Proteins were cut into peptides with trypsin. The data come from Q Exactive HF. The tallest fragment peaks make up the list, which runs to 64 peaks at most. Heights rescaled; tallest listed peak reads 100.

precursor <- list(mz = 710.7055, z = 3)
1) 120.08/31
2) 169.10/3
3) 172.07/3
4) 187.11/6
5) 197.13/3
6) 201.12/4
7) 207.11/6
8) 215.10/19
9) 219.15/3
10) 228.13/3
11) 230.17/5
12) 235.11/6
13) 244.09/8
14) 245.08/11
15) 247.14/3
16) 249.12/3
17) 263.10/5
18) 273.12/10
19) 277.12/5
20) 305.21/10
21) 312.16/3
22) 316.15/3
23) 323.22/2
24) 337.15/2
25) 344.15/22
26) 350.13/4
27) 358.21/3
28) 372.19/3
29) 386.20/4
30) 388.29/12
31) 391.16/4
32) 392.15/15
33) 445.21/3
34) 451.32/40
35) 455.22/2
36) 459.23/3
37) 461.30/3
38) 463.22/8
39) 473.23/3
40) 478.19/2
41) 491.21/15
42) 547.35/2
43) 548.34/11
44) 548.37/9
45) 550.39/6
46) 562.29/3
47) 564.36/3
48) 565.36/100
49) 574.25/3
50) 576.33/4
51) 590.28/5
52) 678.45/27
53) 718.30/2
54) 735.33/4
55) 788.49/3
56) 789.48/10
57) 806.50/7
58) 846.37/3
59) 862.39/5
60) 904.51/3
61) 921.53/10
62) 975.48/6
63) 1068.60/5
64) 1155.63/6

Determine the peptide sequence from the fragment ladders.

A neutral mass of 2129.095 Da follows from the precursor at m/z 710.7055 with charge 3+.

y series, C-terminal end first, starting from the mass of water plus a proton (19.018):
y1 451.32: +432.30 = K(+304.21)
y2 565.36: +114.04 = N
y3 678.45: +113.09 = L/I
y4 806.50: +128.05 = Q
y5 921.53: +115.03 = D
y6 1068.60: +147.07 = F
y7 1155.63: +87.03 = S
Last y ion to MH+: 974.47 = a gap of unknown composition

Take a proton (1.007) as the start and read the b series from the N-terminus:
b2 215.10: +214.09 = a mass that would fit D + V
b3 344.15: +129.05 = E
b4 491.21: +147.06 = F
b5 590.28: +99.07 = V
b? 862.39: +272.11 = a gap of unknown composition
b? 975.48: +113.09 = L/I

Sequence with mass gaps: {214.09}EFV{272.11}LSFDQLNK[TMTpro]. Leu and Ile weigh the same, so both are written L.

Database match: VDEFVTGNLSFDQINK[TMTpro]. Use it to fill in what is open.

214.09: VD, 214.095 by calculation
272.11: TGN, 272.112 by calculation
The whole peptide comes to 2129.097 Da, against 2129.095 measured.

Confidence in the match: high
Peaks accounted for:
120.08 F immonium
172.07 int(GN)
187.11 a2
201.12 int(VT)
207.11 int(SF-CO)
215.10 b2
219.15 int(FV-CO)
228.13 int(NL)
235.11 int(SF)
244.09 int(DQ)
245.08 int(DE)
247.14 int(FV)
249.12 int(EF-CO)
263.10 int(FD)
273.12 int(TGN)
277.12 int(EF)
305.21 intact tag
316.15 a3
344.15 b3
350.13 int(SFD)
372.19 int(VTGN)
386.20 int(TGNL)
391.16 int(FDQ)
392.15 int(DEF)
451.32 y1
463.22 a4
478.19 int(SFDQ)
491.21 b4
547.35 y2-H2O
548.34 y2-NH3
562.29 a5
565.36 y2
590.28 b5
678.45 y3
788.49 y4-H2O
789.48 y4-NH3
806.50 y4
862.39 b8
904.51 y5-NH3
921.53 y5
975.48 b9
1068.60 y6
1155.63 y7